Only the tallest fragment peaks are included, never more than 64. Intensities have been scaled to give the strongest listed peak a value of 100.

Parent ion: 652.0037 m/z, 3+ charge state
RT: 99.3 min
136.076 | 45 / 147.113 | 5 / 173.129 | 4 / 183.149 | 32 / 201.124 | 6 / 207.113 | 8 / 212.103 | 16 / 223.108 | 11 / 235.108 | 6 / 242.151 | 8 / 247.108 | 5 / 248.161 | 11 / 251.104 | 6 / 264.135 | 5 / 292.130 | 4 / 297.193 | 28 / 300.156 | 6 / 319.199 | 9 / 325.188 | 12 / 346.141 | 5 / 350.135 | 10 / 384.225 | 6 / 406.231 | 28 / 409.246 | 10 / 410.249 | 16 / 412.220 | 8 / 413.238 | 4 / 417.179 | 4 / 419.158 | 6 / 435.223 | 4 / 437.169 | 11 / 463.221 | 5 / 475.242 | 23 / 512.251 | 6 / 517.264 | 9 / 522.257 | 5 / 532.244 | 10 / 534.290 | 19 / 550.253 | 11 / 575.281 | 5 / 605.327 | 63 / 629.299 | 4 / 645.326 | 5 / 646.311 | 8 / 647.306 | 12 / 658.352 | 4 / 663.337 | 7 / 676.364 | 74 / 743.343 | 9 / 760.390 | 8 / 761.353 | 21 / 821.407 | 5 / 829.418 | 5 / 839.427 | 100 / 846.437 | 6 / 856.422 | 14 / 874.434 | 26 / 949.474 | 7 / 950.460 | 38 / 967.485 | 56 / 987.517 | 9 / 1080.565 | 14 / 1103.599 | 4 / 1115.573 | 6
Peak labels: y1 +K 147.11 | y2 +T 248.16 | y3 +A 319.20 | y4 +S 406.23 | y5 +Q 534.29 | y6 +A 605.33 | y7 +A 676.36 | y8 +Y 839.43 | y9 +Q 967.49 | y10 +I 1080.57 | b3 +GGP 212.10 | b4 +I 325.19 | b5 +S 412.22 | b6 +Y 575.28 | b8 +AD 761.35 | b9 +L 874.43 | b10 +I 987.52 | b11 +Q 1115.57 | y5-NH3 517.26 | y7-H2O 658.35 | y9-H2O 949.47 | y9-NH3 950.46 | y9-H2O²⁺ 475.24 | b8-H2O 743.34 | b9-H2O 856.42 | a4 297.19 | a5 384.23 | a9 846.44 | internal IS-CO 173.13 | internal IS 201.12 | internal YA-CO 207.11 | internal SY-CO 223.11 | internal YA 235.11 | internal IQ 242.15 | internal SY 251.10 | internal QY-CO 264.14 | internal QY 292.13 | internal ADL 300.16 | internal YAD 350.14 | internal ADLI 413.24 | internal ISYA 435.22 | internal SYAD 437.17 | internal YADL 463.22 | internal PISYAD 647.31 | Imm-Y 136.08
Best match: GGPISYADLIQYAAQSATK
Confidence in the match: confident
Intensity explained: 83% | Backbone bonds with an ion: 15 of 18 | Source protein: Thylakoid lumenal 29 kDa protein (KIW84_022219, A0A9D4YA34) | Taxon: Pisum sativum | Stretches of unproven order: G1-P3, A7-D8

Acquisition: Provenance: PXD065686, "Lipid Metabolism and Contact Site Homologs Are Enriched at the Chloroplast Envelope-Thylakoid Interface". The sample derives from Lathyrus oleraceus. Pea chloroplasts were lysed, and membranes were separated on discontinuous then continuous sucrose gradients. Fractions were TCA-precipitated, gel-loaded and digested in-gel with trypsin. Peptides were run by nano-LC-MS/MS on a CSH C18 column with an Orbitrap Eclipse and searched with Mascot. Experimental condition: material: chloroplast membrane fraction; extract: sucrose gradient membrane fraction, in-gel tryptic digest. The digest was prepared with trypsin. Mass spectrometer used: Orbitrap Eclipse.